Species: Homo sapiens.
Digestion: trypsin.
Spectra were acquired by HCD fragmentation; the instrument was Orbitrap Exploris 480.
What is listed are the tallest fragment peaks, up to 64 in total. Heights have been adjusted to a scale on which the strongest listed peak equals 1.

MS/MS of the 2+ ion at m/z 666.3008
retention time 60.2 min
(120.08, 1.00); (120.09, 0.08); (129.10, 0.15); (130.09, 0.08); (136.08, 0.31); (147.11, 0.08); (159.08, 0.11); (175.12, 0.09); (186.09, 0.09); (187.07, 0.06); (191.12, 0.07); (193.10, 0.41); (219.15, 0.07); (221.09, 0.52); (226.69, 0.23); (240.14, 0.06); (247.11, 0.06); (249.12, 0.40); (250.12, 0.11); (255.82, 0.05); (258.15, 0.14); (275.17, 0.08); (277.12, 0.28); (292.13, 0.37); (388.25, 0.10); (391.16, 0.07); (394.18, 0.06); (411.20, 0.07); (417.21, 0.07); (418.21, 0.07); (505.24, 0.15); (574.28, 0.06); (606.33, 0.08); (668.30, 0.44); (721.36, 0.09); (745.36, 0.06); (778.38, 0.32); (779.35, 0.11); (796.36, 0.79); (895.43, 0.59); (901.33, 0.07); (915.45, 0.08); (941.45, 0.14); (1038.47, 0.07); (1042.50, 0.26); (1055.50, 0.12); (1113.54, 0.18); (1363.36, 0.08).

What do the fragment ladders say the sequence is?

The precursor ion (m/z 666.3008, charge 2+) has a neutral mass of 1330.587 Da.

y-ion ladder, read starting at the C-terminus, from H2O plus a proton (19.018):
y1 147.11: +128.09 = K
y2 275.17: +128.06 = Q
y3 388.25: +113.08 = L/I
y5 606.33: +218.08 = maybe A + M(+15.99), or M + S; order not shown
y6 721.36: +115.03 = D
y7 778.38: +57.02 = G
y8 941.45: +163.07 = Y
y9 1055.50: +114.05 = N
Last y ion to whole peptide (MH+): 276.09 = maybe E + F, or E + M(+15.99); order not shown

The b ions, taken from the N-terminus, build up from a proton (1.007):
b2 277.12: +276.11 = maybe E + F; order not shown
b3 391.16: +114.04 = N

The steps fix [gap 276.11]NYGD[gap 218.08]LQK, where a mass stands for residues that they leave open. L = Leu or Ile.

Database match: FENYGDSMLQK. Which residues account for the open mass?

276.11 Da is FE, whose residues add up to 276.111.
218.08 Da is SM, whose residues add up to 218.073.
Calculated mass 1330.586 Da; observed 1330.587 Da.

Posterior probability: 99%
Fragment matches: y1 147.11; y2 275.17; y3 388.25; y5 606.33; y6 721.36; y7 778.38; y8 941.45; y9 1055.50; b2 277.12; b3 391.16; y1-H2O 129.10; y1-NH3 130.09; y2-NH3 258.15; y9-NH3 1038.47; a2 249.12; imm F 120.08; imm Y 136.08